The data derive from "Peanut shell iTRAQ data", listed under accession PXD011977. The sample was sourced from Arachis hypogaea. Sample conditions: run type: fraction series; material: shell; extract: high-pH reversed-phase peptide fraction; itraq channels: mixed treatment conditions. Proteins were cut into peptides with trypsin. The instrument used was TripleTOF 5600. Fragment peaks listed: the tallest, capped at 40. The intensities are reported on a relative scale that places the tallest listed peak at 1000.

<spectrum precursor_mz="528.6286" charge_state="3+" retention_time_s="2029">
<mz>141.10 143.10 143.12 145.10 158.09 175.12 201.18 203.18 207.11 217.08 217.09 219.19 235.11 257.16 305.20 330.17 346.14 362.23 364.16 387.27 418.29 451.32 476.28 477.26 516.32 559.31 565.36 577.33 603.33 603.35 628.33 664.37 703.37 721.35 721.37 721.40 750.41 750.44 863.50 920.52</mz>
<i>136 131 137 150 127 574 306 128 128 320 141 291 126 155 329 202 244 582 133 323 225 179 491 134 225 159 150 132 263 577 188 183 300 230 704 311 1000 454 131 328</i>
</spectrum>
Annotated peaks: 175.12 = y1+ +R | 387.27 = y3+ +LV | 516.32 = y4+ +E | 603.35 = y5+ +S | 750.41 = y6+ +F | 863.50 = y7+ +I | 920.52 = y8+ +G | 362.23 = b1+ +(itraq8)-G | 476.28 = b2+ +N | 577.33 = b3+ +T | 664.37 = b4+ +S | 721.37 = b5+ +G | 158.09 = y1-NH3+ | 257.16 = y2-NH3+ | 559.31 = b3-H2O+ | 703.37 = b5-H2O+ | 207.11 = int(FS-CO) | 217.09 = int(FS-H2O) | 235.11 = int(FS) | 330.17 = int(SEL)
Interpretation: (itraq8)-GNTSGIFSELVR
P(correct): 99%
Modified residues: an iTRAQ 8-plex tag on the N-terminus | Chemical formula: C62[13C]7H114N19[15N]O22 | Calculated monoisotopic mass: 1582.8622 Da | Intensity explained: 60% | Stretches of unproven order: L10-V11